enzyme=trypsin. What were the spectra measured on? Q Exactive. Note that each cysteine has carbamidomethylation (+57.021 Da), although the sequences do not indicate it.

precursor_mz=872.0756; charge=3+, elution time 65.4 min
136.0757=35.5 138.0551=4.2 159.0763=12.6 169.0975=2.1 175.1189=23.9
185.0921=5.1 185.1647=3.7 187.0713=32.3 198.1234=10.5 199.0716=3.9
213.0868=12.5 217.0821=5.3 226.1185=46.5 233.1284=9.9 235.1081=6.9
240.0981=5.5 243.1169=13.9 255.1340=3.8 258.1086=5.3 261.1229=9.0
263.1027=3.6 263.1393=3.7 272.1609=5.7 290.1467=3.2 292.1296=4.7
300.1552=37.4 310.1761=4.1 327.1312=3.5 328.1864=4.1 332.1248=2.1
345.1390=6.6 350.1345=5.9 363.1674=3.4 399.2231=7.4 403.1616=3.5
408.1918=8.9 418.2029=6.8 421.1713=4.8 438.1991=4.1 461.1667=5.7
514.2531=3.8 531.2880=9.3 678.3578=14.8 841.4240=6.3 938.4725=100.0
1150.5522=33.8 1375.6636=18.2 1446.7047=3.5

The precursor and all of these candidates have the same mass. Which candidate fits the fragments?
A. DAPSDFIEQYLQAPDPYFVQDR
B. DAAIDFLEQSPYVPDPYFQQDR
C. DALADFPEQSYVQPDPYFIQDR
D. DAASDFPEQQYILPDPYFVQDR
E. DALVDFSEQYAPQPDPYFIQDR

Option E: DALVDFSEQYAPQPDPYFIQDR.

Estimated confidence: 99%
Matched peaks:
ion	m/z
y1	175.1189
y2	290.1467
y3	418.2029
y4	531.2880
y5	678.3578
y6	841.4240
y7	938.4725
y9	1150.5522
y11	1375.6636
y12	1446.7047
b2	187.0713
b3	300.1552
b4	399.2231
b5	514.2531
a2	159.0763
a3	272.1609
internal AP	169.0975
internal PD-CO	185.0921
internal PQ-CO	198.1234
internal SE-H2O	199.0716
internal PD	213.0868
internal SE	217.0821
internal PQ	226.1185
internal PY-CO	233.1284
internal FS	235.1081
internal EQ-H2O	240.0981
internal EQ	258.1086
internal PY	261.1229
internal DF	263.1027
internal QY	292.1296
internal SEQ-H2O	327.1312
internal LVD	328.1864
internal DFS-H2O	332.1248
internal SEQ	345.1390
internal DFS	350.1345
internal QYA	363.1674
internal EQY-H2O	403.1616
internal PYF	408.1918
internal EQY	421.1713
internal PQPD	438.1991
Imm-Y	136.0757